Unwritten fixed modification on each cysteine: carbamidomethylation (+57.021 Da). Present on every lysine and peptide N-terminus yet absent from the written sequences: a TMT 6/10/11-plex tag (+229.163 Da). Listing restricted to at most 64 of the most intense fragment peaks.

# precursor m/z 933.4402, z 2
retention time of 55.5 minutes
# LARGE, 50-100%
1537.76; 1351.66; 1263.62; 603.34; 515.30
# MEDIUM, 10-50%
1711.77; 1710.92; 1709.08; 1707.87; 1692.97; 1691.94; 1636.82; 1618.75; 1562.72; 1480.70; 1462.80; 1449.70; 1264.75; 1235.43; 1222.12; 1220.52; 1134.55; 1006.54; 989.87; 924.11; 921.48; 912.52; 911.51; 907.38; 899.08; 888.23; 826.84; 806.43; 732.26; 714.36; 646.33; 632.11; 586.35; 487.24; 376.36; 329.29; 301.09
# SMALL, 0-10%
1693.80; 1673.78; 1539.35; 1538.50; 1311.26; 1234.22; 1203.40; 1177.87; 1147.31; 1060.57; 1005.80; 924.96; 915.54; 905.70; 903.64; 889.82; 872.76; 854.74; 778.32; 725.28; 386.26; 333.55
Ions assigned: 329.29 b1; 386.26 b2; 487.24 a3; 515.30 b3; 586.35 y4-17; 603.34 y4; 646.33 b4; 714.36 y5-18; 778.32 a5; 806.43 b5; 1006.54 b7; 1060.57 y8; 1134.55 b8; 1220.52 y9; 1263.62 b9; 1264.75 b9 isotope; 1351.66 y10; 1449.70 b10; 1480.70 y11; 1537.76 y12; 1562.72 b11; 1673.78 b12-18; 1691.94 b12; 1692.97 b12 isotope
First choice: VGEMCEAQEWIER (secure, 99%)
Modifications: only the fixed ones | Monoisotopic mass: 1864.8651 Da | Precursor error: +0.4 ppm | Matched intensity: 54% | Bond coverage: 11 of 12 | From protein: Protein mono-ADP-ribosyltransferase PARP9 (Parp9, Q8CAS9) | Position in protein: 532-544 | Taxon: Mus musculus | Observed mass: 1864.866 Da

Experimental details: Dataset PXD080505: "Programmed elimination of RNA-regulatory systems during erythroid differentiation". Organisms in this study: Homo sapiens and Mus musculus. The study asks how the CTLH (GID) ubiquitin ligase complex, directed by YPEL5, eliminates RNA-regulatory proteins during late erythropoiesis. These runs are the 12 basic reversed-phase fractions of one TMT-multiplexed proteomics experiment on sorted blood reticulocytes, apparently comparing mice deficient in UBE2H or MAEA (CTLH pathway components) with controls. The sample: material: sorted blood reticulocytes; method: TMT multiplexed, SPS-MS3 with FAIMS; fraction: BPRP fraction 07. The peptides result from digestion with trypsin. Frag. method: CID. Fragments were measured at unit resolution, so match them within 0.5 m/z.